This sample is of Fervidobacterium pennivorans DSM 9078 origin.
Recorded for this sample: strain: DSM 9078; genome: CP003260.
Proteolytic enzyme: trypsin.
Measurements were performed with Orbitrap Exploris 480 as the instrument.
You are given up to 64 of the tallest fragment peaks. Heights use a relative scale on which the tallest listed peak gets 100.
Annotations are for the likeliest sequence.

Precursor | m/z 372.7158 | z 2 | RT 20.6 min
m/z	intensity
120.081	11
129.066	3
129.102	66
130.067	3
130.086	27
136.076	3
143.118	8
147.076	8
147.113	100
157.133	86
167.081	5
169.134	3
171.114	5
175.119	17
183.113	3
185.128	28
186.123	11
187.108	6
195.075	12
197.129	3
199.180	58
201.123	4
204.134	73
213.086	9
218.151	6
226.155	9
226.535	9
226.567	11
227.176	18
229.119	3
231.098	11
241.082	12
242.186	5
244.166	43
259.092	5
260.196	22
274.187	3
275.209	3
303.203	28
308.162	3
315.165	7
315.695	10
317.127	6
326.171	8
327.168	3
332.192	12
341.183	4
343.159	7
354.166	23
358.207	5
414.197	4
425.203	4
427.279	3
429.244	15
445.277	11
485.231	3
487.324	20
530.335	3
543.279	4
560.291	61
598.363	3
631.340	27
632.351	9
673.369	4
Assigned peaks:
147.11	y1 +K
218.15	y2 +A
332.19	y3 +N
445.28	y4 +I
631.34	y6 +AD
185.13	b2 +LA
129.10	y1-H2O
130.09	y1-NH3
201.12	y2-NH3
315.17	y3-NH3
543.28	y5-NH3
157.13	a2
343.16	internal DIN
414.20	internal ADIN
Top hit: LADINAK (very strong)
Theoretical neutral mass: 743.4178 Da
Mass error: -0.9 ppm
Intensity explained: 39%
Backbone bonds with an ion: 6 of 6
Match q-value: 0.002
Protein: Flagellar hook-associated protein 1 (Ferpe_1985, H9UEU0)
Position in protein: 189-195
Organism: Fervidobacterium pennivorans
Residues whose order the peaks leave open: none